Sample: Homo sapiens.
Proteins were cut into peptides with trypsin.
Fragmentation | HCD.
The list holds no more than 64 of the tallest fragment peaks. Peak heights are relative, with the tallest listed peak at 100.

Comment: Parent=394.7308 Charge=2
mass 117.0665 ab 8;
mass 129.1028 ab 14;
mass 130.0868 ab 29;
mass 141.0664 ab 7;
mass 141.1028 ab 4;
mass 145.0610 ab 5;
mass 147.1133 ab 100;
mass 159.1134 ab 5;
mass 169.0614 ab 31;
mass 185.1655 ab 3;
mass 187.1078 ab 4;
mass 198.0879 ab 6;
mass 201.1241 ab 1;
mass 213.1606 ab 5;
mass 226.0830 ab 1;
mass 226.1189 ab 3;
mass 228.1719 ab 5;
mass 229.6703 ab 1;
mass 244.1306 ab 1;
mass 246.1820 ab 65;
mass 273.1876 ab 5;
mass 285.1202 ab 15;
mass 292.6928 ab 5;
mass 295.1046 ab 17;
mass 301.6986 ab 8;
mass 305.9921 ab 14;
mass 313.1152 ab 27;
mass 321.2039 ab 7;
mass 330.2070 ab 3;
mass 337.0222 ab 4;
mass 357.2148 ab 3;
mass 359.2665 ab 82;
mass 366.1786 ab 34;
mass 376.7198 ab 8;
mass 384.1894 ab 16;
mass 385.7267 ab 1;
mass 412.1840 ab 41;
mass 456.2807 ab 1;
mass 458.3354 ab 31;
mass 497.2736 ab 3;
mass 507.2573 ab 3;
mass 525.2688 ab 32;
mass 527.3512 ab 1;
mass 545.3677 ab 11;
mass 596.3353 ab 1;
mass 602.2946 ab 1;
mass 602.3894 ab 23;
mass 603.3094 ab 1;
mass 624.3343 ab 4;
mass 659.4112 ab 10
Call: EGGSVLVK (very high)
Modified residues: none | Elemental formula: C34H61N9O12 | Calculated mass: 787.4440 Da | Precursor mass error: +3.9 ppm | Share of listed intensity explained: 81% | Bonds covered: 7 of 7 | Source protein: Grainyhead-like protein 2 homolog (GRHL2, Q6ISB3) | Residues: 505-512 | Species: Homo sapiens | Observed mass: 787.447 Da | Residues whose order the peaks leave open: none
What each peak is: 117.0665 -> internal-GS-28; 129.1028 -> y1-18; 130.0868 -> y1-17; 145.0610 -> internal-GS; 147.1133 -> y1; 159.1134 -> internal-SV-28; 169.0614 -> b2-18; 185.1655 -> internal-VL-28; 187.1078 -> internal-SV; 213.1606 -> internal-VL; 226.0830 -> b3-18; 226.1189 -> internal-GSV-18; 228.1719 -> y2-18; 229.6703 -> y4^2+; 244.1306 -> internal-GSV; 246.1820 -> y2; 273.1876 -> y5^2+; 292.6928 -> y6-18^2+; 301.6986 -> y6^2+; 313.1152 -> b4-18; 321.2039 -> y7-18^2+; 330.2070 -> y7^2+; 357.2148 -> internal-GSVL; 359.2665 -> y3; 385.7267 -> precursor-18^2+; 412.1840 -> b5-18; 458.3354 -> y4; 525.2688 -> b6-18; 545.3677 -> y5; 602.3894 -> y6; 624.3343 -> b7-18; 659.4112 -> y7